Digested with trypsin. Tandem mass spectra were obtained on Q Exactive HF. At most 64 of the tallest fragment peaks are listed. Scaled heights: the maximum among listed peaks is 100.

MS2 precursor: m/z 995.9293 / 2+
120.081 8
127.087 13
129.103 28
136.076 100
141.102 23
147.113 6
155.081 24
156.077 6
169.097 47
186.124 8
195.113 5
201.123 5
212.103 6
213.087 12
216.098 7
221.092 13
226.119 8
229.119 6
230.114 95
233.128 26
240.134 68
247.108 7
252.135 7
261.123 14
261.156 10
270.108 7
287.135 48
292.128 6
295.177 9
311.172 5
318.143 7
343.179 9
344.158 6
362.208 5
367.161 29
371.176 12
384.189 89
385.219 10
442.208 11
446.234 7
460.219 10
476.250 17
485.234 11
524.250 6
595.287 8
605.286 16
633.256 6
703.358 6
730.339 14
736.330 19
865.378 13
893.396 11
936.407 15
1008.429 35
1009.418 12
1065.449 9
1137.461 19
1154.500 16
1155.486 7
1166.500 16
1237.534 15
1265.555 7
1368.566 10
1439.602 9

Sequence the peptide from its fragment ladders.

Given a precursor m/z of 995.9293 and a charge of 2+, the neutral mass equals 1989.844 Da.

Starting from water plus a proton (19.018), the y series reads from the C-terminus:
y1 147.113: +128.095 = K
y2 261.156: +114.043 = N
y4 476.250: +215.094 = tentatively N + T, or Q + S, order unknown
y5 605.286: +129.036 = E
y6 736.330: +131.044 = M
y7 865.378: +129.048 = E
y8 936.407: +71.029 = A
y9 1065.449: +129.042 = E
y10 1166.500: +101.051 = T
y11 1237.534: +71.034 = A
y12 1368.566: +131.032 = M
y13 1439.602: +71.036 = A
Spacing between the final y ion and MH+: 551.25 = an unresolved gap

Combined: <551.25>AMATEAEME<215.094>NK. These steps give only the mass of each gap.

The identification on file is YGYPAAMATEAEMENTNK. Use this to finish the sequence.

The gap of 551.25 is YGYPA, calculated 551.238.
The gap of 215.094 is NT, calculated 215.091.
Whole peptide: calculated 1989.845 Da, measured 1989.844.

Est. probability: 0.99
Peak labels: 136.076 -> Imm-Y, 240.134 -> int. PAA, 129.103 -> y1-H2O, 736.330 -> y6, 476.250 -> y4, 605.286 -> y5, 1166.500 -> y10, 936.407 -> y8, 1237.534 -> y11, 865.378 -> y7, 221.092 -> b2, 371.176 -> int. PAAM, 442.208 -> int. PAAMA, 1368.566 -> y12, 261.156 -> y2, 1439.602 -> y13, 1065.449 -> y9, 318.143 -> int. GYP, 147.113 -> y1